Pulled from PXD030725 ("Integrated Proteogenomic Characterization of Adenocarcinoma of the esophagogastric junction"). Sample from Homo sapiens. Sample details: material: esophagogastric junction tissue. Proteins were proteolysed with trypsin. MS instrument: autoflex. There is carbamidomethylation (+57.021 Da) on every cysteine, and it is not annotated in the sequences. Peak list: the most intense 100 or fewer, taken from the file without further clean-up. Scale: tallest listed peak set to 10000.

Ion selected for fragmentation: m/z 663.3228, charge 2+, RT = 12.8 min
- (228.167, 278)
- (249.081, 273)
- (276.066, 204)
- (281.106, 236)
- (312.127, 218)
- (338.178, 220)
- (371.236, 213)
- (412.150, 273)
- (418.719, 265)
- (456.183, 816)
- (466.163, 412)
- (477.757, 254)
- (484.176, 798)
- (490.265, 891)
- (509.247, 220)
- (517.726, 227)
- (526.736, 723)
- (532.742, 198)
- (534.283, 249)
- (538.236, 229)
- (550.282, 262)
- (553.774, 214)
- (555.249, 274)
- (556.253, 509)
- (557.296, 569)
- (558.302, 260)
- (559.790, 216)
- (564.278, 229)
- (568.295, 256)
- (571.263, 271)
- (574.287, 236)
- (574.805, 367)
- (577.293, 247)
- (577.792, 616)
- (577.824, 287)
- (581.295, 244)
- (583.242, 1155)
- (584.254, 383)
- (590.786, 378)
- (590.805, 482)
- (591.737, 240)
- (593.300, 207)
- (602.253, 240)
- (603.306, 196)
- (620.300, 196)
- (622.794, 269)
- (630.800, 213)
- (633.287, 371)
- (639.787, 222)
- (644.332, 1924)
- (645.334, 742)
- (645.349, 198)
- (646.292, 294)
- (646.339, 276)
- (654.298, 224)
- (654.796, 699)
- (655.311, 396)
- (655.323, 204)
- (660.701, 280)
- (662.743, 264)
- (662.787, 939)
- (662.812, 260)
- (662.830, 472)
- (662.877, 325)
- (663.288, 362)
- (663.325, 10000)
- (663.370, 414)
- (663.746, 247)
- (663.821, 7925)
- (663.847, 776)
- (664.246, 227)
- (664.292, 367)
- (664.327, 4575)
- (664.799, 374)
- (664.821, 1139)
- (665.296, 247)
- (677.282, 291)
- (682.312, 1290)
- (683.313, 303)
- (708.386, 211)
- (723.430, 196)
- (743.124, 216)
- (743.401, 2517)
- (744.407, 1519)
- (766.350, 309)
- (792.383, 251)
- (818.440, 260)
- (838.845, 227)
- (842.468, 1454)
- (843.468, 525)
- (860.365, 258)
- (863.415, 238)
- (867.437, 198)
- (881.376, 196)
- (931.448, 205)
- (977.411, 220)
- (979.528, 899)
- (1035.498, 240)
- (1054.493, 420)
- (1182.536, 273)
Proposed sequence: GDSSHVVSEGVPR (99%)
Theoretical neutral mass: 1324.6371 Da
Backbone bonds with an ion: 7 of 12
Protein: Biogenesis of lysosome-related organelles complex 1 subunit 4 (BLOC1S4, Q9NUP1)
Position in protein: 108-120
Marked peaks: 312.13: internal-SSH | 371.24: y3 | 456.18: a5 | 466.16: b5-H2O | 484.18: b5 | 490.27: y9++ | 555.25: a6 | 557.30: y5 | 558.30: y5 isotope | 568.30: y11-H2O++ | 577.29: y11++ | 583.24: b6 | 644.33: y6 | 645.33: y6 isotope | 646.34: y6 2nd isotope | 663.33: prec++ | 663.82: prec++ isotope | 682.31: b7 | 683.31: b7 isotope | 743.40: y7 | 744.41: y7 isotope | 842.47: y8 | 843.47: y8 isotope | 979.53: y9